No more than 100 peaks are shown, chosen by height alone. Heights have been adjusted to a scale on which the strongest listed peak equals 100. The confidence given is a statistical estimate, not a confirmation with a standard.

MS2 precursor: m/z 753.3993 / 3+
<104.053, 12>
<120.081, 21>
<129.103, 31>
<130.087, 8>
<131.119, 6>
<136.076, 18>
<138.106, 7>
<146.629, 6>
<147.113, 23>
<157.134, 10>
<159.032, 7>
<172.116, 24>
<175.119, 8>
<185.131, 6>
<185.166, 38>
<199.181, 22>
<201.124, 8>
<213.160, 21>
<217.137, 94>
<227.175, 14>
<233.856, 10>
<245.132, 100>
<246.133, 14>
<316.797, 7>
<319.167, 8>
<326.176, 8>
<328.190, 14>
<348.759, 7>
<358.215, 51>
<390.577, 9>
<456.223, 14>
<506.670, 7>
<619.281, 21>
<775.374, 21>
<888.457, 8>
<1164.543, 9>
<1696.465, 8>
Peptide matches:
* MLLVIDVGNTNTVLGVYHDGK - 0.90
Mods: none; Molecular formula: C100H164N26O31S; Precursor error: -0.7 ppm; Backbone bonds with an ion: 7 of 20
Peaks accounted for:
147.113 → y1
456.223 → y4
619.281 → y5
775.374 → y7
888.457 → y8
245.132 → b2
358.215 → b3
129.103 → y1-18
130.087 → y1-17
217.137 → a2
185.166 → internal LV-28
199.181 → internal LL-28
201.124 → internal TV
213.160 → internal LV
227.175 → internal LL
104.053 → imm(M)
136.076 → imm(Y)
246.133 → b2 isotope

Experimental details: The biological material was derived from Bacillus subtilis subsp. subtilis str. 168. Recorded for this sample: strain: 168. Digested with trypsin. The mass spectrometer used for acquisition was Q Exactive.